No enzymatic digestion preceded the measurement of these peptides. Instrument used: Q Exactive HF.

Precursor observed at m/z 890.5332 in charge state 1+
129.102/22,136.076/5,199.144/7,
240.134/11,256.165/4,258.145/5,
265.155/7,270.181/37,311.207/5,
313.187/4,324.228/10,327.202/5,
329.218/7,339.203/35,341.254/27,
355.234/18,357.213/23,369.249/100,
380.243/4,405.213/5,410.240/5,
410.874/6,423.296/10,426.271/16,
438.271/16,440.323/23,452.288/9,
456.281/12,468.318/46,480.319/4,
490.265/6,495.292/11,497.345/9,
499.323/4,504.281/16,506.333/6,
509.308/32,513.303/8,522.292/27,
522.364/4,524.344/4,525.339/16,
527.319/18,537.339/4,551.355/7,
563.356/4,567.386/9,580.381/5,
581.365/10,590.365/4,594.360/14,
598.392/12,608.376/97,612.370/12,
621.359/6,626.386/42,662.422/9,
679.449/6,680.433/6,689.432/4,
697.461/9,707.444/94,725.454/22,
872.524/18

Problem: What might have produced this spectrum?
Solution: VGIVVGTVF - 0.99

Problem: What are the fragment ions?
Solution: a2 at 129.102, int. VV at 199.144, int. VGT-H2O at 240.134, int. VVG at 256.165, int. VGT at 258.145, y2 at 265.155, b3 at 270.181, a4 at 341.254, int. VVGT at 357.213, b4 at 369.249, y4-H2O at 405.213, a5 at 440.323, b5 at 468.318, a6 at 497.345, y5-H2O at 504.281, y5 at 522.292, b6 at 525.339, a7 at 598.392, b7-H2O at 608.376, y6 at 621.359, b7 at 626.386, a8 at 697.461, b8-H2O at 707.444, b8 at 725.454, precursor-H2O at 872.524